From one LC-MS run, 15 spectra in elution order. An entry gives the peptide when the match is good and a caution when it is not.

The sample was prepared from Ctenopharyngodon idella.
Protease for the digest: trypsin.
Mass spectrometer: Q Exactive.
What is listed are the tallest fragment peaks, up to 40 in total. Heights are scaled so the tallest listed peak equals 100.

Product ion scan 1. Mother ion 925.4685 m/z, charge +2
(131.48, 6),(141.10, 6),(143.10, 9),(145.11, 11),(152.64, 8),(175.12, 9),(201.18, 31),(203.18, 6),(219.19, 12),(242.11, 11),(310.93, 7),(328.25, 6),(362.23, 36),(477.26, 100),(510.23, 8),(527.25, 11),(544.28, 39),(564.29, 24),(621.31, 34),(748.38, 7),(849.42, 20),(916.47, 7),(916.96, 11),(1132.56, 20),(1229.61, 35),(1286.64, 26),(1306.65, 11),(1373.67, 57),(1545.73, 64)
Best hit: (itraq8)-GDSGPP(ox)GLTGFP(ox)GAAGR
Match confidence: 70%
Fragment assignments: b2 (477.26); y15 (1373.67); y6 (544.28); b1 (362.23); y13 (1229.61); b4 (621.31); y14 (1286.64); b3 (564.29); y9 (849.42); y12 (1132.56); SGP internal (242.11); b11 (1306.65); prec-NH3++ (916.96); y6-NH3 (527.25); y1 (175.12); prec-H2O++ (916.47); y8 (748.38)

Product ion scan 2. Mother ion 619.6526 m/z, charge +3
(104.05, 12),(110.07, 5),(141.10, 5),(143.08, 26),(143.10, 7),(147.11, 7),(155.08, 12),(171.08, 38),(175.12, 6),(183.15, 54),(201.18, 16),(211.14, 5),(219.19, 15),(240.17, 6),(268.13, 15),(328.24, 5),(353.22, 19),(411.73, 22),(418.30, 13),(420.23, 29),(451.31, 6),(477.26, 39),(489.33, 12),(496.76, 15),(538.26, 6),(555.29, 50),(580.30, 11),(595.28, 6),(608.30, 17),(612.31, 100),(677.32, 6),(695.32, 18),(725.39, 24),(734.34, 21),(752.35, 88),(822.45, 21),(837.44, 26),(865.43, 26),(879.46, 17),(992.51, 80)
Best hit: (itraq8)-DGMSGLP(ox)GPIGP(ox)P(ox)GPR
Match confidence: 35%
Close rivals: (itraq8)-DGMSGLP(ox)GPIGPP(ox)GP(ox)R, 35%
These differ only in where the modification sits.
Fragment assignments (top candidate): y6 (612.31); b5 (752.35); y10 (992.51); PI-CO internal (183.15); y5 (555.29); b2 (477.26); P(ox)G internal (171.08); b1 (420.23); P(ox)G-CO internal (143.08); b6 (865.43); a6 (837.44); y7 (725.39); y8++ (411.73); y8 (822.45); b5-H2O (734.34); b4 (695.32); y9 (879.46); b3 (608.30); y10++ (496.76); P(ox)GP internal (268.13); GP internal (155.08); M immonium (104.05); a3 (580.30); y5-NH3 (538.26); y6-NH3 (595.28); b4-H2O (677.32); y1 (175.12); PI internal (211.14)

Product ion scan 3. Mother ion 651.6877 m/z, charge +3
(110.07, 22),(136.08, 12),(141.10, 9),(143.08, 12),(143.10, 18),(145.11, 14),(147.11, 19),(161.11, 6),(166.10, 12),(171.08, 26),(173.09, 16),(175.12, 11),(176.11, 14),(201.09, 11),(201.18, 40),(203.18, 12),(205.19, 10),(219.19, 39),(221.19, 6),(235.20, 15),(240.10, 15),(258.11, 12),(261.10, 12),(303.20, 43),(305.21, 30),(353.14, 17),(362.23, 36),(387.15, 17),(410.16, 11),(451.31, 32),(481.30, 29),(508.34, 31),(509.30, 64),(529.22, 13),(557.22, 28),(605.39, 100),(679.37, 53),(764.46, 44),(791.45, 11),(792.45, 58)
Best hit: (itraq8)-GFP(ox)GLP(ox)GP(ox)SGEPGK(itraq8)
Match confidence: 75%
Fragment assignments: y3 (605.39); b2 (509.30); b5 (792.45); b4 (679.37); a5 (764.46); y3++ (303.20); b1 (362.23); y1 (451.31); y2 (508.34); a2 (481.30); P(ox)G internal (171.08); P(ox)S-CO internal (173.09); GP(ox)S-H2O internal (240.10); P(ox)G-CO internal (143.08); GP(ox)S internal (258.11); y5 (791.45); P(ox)S internal (201.09)

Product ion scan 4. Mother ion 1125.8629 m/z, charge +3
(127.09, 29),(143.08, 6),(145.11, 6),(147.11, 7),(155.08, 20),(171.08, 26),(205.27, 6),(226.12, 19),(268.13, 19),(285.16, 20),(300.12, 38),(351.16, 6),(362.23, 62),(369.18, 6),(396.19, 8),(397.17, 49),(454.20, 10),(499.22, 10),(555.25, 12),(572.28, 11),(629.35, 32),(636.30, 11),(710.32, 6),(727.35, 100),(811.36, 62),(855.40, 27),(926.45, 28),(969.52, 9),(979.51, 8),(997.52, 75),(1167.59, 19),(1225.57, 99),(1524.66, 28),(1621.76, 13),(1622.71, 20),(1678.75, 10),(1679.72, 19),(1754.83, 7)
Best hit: (itraq8)-GPP(ox)GP(ox)PGTP(ox)GPQGFTGPP(ox)GEP(ox)GEAGAP(ox)GPMGPR
Match confidence: 20%
Close rivals: (itraq8)-GP(ox)PGPP(ox)GTP(ox)GPQGFTGPP(ox)GEP(ox)GEAGAP(ox)GPMGPR, 20%
These differ only in where the modification sits.
Fragment assignments (top candidate): y7 (727.35); y13 (1225.57); b8 (997.52); y17++ (811.36); b1 (362.23); PP(ox)GE internal (397.17); P(ox)GE internal (300.12); b4 (629.35); PG-CO internal (127.09); y10 (926.45); y16 (1524.66); y9 (855.40); P(ox)G internal (171.08); PG internal (155.08); PP(ox)G internal (268.13); PQ internal (226.12); b10 (1167.59); y18 (1678.75); a8 (969.52); P(ox)GPQ internal (396.19); b8-H2O (979.51); b16 (1754.83); y7-NH3 (710.32); P(ox)PGT internal (369.18); P(ox)G-CO internal (143.08)

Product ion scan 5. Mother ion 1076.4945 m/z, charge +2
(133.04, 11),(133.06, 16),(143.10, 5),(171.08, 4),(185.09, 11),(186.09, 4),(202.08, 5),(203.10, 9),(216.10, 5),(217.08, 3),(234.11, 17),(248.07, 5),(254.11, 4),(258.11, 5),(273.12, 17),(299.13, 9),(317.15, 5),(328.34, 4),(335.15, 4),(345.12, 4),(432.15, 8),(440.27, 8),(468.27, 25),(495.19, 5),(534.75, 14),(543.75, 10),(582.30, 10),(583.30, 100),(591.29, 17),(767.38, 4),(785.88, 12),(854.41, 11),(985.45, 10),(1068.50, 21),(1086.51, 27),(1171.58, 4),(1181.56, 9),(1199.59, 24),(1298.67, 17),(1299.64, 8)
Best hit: (itraq8)-YDPSSMTIVSNASC(cam)TTN
Match confidence: 99%
Modifications: an iTRAQ 8-plex tag on the N-terminus and carbamidomethylation on C14 | Molecular formula: C81[13C]7H142N23[15N]O34S2
Fragment assignments: b2 (583.30); b7 (1086.51); b1 (468.27); b8 (1199.59); b7-H2O (1068.50); y2 (234.11); b9 (1298.67); SNA internal (273.12); y1 (133.06); PS internal (185.09); b5 (854.41); C(cam) immonium (133.04); b6 (985.45); b8-H2O (1181.56); TT internal (203.10); a1 (440.27); SC(cam) internal (248.07); SN internal (202.08); y3-H2O (317.15); y4 (495.19); y2-H2O (216.10); NA internal (186.09); y3 (335.15); b4 (767.38); y2-NH3 (217.08)

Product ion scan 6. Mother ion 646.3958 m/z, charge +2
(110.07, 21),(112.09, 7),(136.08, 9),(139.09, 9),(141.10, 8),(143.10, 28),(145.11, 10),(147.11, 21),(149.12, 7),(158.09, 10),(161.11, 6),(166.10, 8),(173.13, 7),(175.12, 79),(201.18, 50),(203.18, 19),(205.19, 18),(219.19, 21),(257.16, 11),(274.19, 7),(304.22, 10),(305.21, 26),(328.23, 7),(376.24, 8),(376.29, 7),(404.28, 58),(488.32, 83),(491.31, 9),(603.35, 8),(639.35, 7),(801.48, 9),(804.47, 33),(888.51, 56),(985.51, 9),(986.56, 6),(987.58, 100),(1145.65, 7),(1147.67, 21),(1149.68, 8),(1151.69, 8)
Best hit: (itraq8)-VSVVDLTVR
Match confidence: 99%
Modifications: an iTRAQ 8-plex tag on the N-terminus | Molecular formula: C50[13C]7H102N15[15N]O17 | Species: Ctenopharyngodon idella
Fragment assignments: y4 (488.32); y1 (175.12); b1 (404.28); y8 (888.51); b5 (804.47); y2-NH3 (257.16); y1-NH3 (158.09); b2 (491.31); y7 (801.48); y5 (603.35); y2 (274.19); R-NH3 immonium (112.09); a1 (376.29)

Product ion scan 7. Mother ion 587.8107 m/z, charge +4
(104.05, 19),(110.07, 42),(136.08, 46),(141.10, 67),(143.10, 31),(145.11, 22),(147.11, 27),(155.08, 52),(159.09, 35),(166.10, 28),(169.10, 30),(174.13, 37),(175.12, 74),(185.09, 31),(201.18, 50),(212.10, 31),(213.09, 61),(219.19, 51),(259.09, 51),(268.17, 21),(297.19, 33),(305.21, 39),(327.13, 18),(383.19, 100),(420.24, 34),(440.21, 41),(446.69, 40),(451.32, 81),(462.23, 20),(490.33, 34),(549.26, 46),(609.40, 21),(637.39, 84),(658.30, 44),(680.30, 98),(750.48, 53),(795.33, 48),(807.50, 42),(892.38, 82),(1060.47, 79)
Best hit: K(itraq8)GFIGPGIDVPAPDMSTGER
Match confidence: 99%
Modifications: an iTRAQ 8-plex tag on K1 | Molecular formula: C96[13C]7H166N27[15N]O32S
Fragment assignments: PGID internal (383.19); y6 (680.30); b3 (637.39); y8 (892.38); y10 (1060.47); y1 (175.12); PA-CO internal (141.10); PD internal (213.09); b4 (750.48); GP internal (155.08); y7 (795.33); y5 (549.26); b5 (807.50); y8++ (446.69); cleaved tag (305.21); b2 (490.33); GPG internal (212.10); PD-CO internal (185.09); PA internal (169.10); a3 (609.40); IGP internal (268.17); y4 (462.23); M immonium (104.05)

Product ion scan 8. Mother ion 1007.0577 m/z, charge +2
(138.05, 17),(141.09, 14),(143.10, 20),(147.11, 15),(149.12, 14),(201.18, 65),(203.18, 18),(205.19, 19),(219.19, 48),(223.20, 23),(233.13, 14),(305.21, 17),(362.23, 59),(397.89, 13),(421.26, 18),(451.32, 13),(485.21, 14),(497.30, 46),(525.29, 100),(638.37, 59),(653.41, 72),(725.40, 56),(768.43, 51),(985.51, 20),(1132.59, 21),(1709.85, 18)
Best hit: (itraq8)-GYISPYFIN(deam)TTK(itraq8)
Match confidence: 90%
Modifications: an iTRAQ 8-plex tag on the N-terminus, deamidation on N9 and an iTRAQ 8-plex tag on K12 | Molecular formula: C81[13C]14H145N19[15N]2O26 | Species: Ctenopharyngodon idella
Fragment assignments: b2 (525.29); y3 (653.41); b1 (362.23); b3 (638.37); b4 (725.40); y4 (768.43); a2 (497.30); b7 (1132.59); b6 (985.51); cleaved tag (305.21); y1 (451.32)

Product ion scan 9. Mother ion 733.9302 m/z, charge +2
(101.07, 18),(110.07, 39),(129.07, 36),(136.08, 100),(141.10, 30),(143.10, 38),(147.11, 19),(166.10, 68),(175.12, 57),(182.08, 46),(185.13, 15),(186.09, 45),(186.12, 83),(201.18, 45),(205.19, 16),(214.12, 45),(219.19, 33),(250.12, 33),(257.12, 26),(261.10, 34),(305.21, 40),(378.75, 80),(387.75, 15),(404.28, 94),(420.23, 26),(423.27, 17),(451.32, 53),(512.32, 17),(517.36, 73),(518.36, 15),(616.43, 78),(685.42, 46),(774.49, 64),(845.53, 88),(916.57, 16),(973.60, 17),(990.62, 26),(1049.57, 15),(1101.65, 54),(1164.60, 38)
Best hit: (itraq8)-VLVTGAAGQIAY
Match confidence: 99%
Modifications: an iTRAQ 8-plex tag on the N-terminus | Molecular formula: C60[13C]7H111N16[15N]O19 | Species: Ctenopharyngodon idella
Fragment assignments: Y immonium (136.08); b1 (404.28); b6 (845.53); b3 (616.43); b2 (517.36); b5 (774.49); b9 (1101.65); y1 (182.08); cleaved tag (305.21); AGQ internal (257.12); Q immonium (101.07); b8 (973.60); b7 (916.57)

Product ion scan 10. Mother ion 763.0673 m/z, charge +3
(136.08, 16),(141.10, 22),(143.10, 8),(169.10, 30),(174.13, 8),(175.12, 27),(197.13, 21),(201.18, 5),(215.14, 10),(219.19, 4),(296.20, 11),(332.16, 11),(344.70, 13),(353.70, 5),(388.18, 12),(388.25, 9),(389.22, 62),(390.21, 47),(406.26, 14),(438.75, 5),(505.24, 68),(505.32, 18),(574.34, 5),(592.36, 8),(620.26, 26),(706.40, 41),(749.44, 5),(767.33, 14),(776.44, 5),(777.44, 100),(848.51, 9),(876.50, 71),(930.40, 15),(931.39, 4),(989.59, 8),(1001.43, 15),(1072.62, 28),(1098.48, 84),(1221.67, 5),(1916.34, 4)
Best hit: (itraq8)-TVSNAVITVPAYFN(deam)DSQR
Match confidence: 99%
Modifications: an iTRAQ 8-plex tag on the N-terminus and deamidation on N14 | Molecular formula: C94[13C]7H159N26[15N]O33
Fragment assignments: b5 (777.44); y9 (1098.48); b6 (876.50); y4 (505.24); y3 (390.21); b4 (706.40); PA internal (169.10); b8-H2O (1072.62); y1 (175.12); y5 (620.26); PA-CO internal (141.10); VP internal (197.13); b2 (505.32); Y immonium (136.08); y7 (930.40); y8 (1001.43); b1 (406.26); y6 (767.33); PAY internal (332.16); IT internal (215.14); b7 (989.59); b3 (592.36); a5 (749.44); b3-H2O (574.34)

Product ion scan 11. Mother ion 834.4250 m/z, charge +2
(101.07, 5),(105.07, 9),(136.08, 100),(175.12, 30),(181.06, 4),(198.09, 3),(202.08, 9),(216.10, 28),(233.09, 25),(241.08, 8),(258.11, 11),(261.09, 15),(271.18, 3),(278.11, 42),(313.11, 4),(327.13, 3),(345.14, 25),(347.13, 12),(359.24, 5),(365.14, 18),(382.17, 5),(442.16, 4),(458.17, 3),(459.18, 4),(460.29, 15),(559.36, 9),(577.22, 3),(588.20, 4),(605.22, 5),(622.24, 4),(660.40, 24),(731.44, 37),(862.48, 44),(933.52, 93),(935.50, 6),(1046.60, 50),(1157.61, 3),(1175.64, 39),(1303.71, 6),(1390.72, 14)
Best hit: YNSQEIAMATVTALR
Match confidence: 99%
Modifications: none | Molecular formula: C71H118N20O24S | Species: Ctenopharyngodon idella
Fragment assignments: Y immonium (136.08); y9 (933.52); y10 (1046.60); y8 (862.48); b2 (278.11); y11 (1175.64); y7 (731.44); y1 (175.12); SQ internal (216.10); SQE internal (345.14); y6 (660.40); b3 (365.14); y4 (460.29); b2-NH3 (261.09); b3-H2O (347.13); QE internal (258.11); NS internal (202.08); y5 (559.36); b5-NH3 (605.22); y3 (359.24); Q immonium (101.07); b5 (622.24); NSQE internal (459.18); SQ-H2O internal (198.09); y2-NH3 (271.18); SQE-H2O internal (327.13)

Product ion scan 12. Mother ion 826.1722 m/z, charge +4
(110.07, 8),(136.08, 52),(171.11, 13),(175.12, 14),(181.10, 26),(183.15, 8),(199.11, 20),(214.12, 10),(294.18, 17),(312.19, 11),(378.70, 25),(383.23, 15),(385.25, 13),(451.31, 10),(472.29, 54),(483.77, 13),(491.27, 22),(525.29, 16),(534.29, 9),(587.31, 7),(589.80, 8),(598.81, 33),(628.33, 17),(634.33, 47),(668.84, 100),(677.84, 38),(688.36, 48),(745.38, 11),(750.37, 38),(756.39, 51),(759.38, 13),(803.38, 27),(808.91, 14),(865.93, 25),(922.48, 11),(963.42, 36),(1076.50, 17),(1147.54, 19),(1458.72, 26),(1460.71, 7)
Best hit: (itraq8)-ADHQPLTEASYVNIPTIALC(cam)N(deam)TDSPLR
Match confidence: 65%
Close rivals: (itraq8)-ADHQPLTEASYVNLPTIALC(cam)N(deam)TDSPLR, 30%
Leucine and isoleucine cannot be told apart here.
Fragment assignments (top candidate): b10-H2O++ (668.84); y4 (472.29); Y immonium (136.08); b4 (756.39); y6 (688.36); b9++ (634.33); b10++ (677.84); b11-H2O++ (750.37); y8 (963.42); b8++ (598.81); y7 (803.38); y13 (1458.72); PT-H2O internal (181.10); b13++ (865.93); b4++ (378.70); b2 (491.27); PT internal (199.11); y10 (1147.54); y9 (1076.50); b3 (628.33); PLT-H2O internal (294.18); b7-H2O++ (525.29); PTIA internal (383.23); b12++ (808.91); y1 (175.12); b11++ (759.38); PT-CO internal (171.11); b6++ (483.77); y3 (385.25); PLT internal (312.19); b14++ (922.48); VN internal (214.12); b7++ (534.29); H immonium (110.07); b8-H2O++ (589.80); y5 (587.31)

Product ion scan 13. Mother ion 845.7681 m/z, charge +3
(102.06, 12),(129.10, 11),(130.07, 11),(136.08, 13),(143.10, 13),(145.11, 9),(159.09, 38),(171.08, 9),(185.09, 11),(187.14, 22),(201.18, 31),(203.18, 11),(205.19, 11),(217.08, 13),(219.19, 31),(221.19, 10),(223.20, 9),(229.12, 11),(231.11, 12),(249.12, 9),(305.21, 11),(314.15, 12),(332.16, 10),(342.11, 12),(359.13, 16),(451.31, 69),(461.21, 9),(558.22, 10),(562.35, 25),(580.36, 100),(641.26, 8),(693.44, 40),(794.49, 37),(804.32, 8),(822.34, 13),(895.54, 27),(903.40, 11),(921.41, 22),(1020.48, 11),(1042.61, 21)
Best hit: WGDAGATYVVESTGVFTTIEK(itraq8)
Match confidence: 99%
Modifications: an iTRAQ 8-plex tag on K21 | Molecular formula: C108[13C]7H175N26[15N]O37 | Species: Ctenopharyngodon idella
Fragment assignments: y2 (580.36); y1 (451.31); y3 (693.44); W immonium (159.09); y4 (794.49); y5 (895.54); y2-H2O (562.35); b9 (921.41); y6 (1042.61); b3 (359.13); b8 (822.34); ES internal (217.08); Y immonium (136.08); E immonium (102.06); FT-H2O internal (231.11); b10 (1020.48); b9-H2O (903.40); cleaved tag (305.21); VE internal (229.12); b6 (558.22); FT internal (249.12); b8-H2O (804.32); b7-H2O (641.26)

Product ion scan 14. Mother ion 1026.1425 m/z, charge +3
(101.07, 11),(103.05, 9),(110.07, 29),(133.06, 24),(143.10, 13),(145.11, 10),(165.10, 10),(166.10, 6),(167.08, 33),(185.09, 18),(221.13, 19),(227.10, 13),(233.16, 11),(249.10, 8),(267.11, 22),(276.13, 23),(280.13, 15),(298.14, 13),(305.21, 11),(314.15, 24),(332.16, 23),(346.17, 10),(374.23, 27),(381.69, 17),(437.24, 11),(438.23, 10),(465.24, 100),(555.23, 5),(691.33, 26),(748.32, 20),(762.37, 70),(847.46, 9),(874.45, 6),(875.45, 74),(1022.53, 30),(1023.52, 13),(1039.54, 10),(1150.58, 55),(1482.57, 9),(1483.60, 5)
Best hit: (itraq8)-C(cam)PEALFQPSFLGMESC(cam)GIHETTFN
Match confidence: 90%
Modifications: an iTRAQ 8-plex tag on the N-terminus, carbamidomethylation on C1 and carbamidomethylation on C16 | Molecular formula: C128[13C]7H202N33[15N]O42S3
Fragment assignments: b1 (465.24); b5 (875.45); b4 (762.37); b7 (1150.58); PS-H2O internal (167.08); b6 (1022.53); H immonium (110.07); b3 (691.33); y1 (133.06); FQ internal (276.13); HE internal (267.11); y6 (748.32); PS internal (185.09); y2 (280.13); PEA internal (298.14); PE internal (227.10); cleaved tag (305.21); a1 (437.24); Q immonium (101.07); a5 (847.46); HE-H2O internal (249.10)

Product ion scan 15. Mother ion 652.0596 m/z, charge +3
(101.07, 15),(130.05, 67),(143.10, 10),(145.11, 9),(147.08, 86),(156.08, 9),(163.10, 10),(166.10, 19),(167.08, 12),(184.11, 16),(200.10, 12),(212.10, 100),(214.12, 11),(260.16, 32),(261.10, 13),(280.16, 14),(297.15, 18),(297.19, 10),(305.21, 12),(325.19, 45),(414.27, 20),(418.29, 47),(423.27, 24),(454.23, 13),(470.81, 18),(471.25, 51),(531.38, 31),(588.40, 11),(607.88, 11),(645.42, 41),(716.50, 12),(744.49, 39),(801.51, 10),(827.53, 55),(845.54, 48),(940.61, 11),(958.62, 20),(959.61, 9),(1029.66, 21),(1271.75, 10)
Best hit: (itraq8)-LLGGVTIAQGGVLPNIQ
Match confidence: 99%
Modifications: an iTRAQ 8-plex tag on the N-terminus | Molecular formula: C81[13C]7H152N23[15N]O25 | Species: Ctenopharyngodon idella
Fragment assignments: PN internal (212.10); y1 (147.08); y1-NH3 (130.05); b6-H2O (827.53); y4 (471.25); b6 (845.54); b1 (418.29); LPN internal (325.19); b4 (645.42); b5 (744.49); y2 (260.16); b2 (531.38); b8 (1029.66); b7 (958.62); PN-CO internal (184.11); Q immonium (101.07); y4-NH3 (454.23); cleaved tag (305.21); AQ internal (200.10); a5 (716.50); b7-H2O (940.61); GGV internal (214.12); b3 (588.40); b11 (1271.75)